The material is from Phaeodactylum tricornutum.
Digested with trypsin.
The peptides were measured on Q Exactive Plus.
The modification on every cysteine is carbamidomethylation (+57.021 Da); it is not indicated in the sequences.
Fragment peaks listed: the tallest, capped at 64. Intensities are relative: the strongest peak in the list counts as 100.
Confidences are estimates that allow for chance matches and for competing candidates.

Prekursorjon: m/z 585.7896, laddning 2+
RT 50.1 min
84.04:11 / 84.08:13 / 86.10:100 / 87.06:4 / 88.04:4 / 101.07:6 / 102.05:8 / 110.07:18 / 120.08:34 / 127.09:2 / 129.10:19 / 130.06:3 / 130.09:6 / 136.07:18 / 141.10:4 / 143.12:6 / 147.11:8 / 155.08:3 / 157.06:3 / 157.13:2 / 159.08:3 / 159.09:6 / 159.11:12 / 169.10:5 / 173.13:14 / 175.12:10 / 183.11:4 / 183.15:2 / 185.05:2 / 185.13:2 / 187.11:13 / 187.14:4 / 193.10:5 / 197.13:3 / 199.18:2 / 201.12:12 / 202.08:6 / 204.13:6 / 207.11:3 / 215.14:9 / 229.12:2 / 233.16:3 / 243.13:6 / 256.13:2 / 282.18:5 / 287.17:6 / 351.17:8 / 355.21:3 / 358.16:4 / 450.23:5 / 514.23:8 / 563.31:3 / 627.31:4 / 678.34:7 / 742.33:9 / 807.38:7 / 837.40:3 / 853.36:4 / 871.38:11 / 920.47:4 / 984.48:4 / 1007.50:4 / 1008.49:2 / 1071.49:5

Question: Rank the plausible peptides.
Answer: VSLEDLYM(+15.99)GK
Match confidence: near certain
Alternatives: none

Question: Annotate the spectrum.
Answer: Imm-E-18 = 84.04 | Imm-K-17 = 84.08 | Imm-L/I = 86.10 | Imm-D = 88.04 | Imm-E = 102.05 | y1-18 = 129.10 | y1-17 = 130.09 | Imm-Y = 136.07 | y1 = 147.11 | a2 = 159.11 | b2-18 = 169.10 | int SL-28 = 173.13 | int SL-18 = 183.11 | b2 = 187.11 | int SL = 201.12 | y2 = 204.13 | int LE-28 = 215.14 | int DL = 229.12 | int LE = 243.13 | b3-18 = 282.18 | y3-64 = 287.17 | y3 = 351.17 | int LED = 358.16 | y4-64 = 450.23 | y4 = 514.23 | y5-64 = 563.31 | y5 = 627.31 | y6-64 = 678.34 | y6 = 742.33 | y7-64 = 807.38 | y7-18 = 853.36 | y7 = 871.38 | y9-64 = 1007.50 | y9 = 1071.49

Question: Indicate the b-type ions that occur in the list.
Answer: b2.

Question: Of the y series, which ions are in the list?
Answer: y1, y2, y3, y4, y5, y6, y7 and y9.

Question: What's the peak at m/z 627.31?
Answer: m/z 627.31 is assigned as y5, that is, the last 5 residues (LYMGK), charge 1+.

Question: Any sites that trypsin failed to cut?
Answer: No missed cleavages.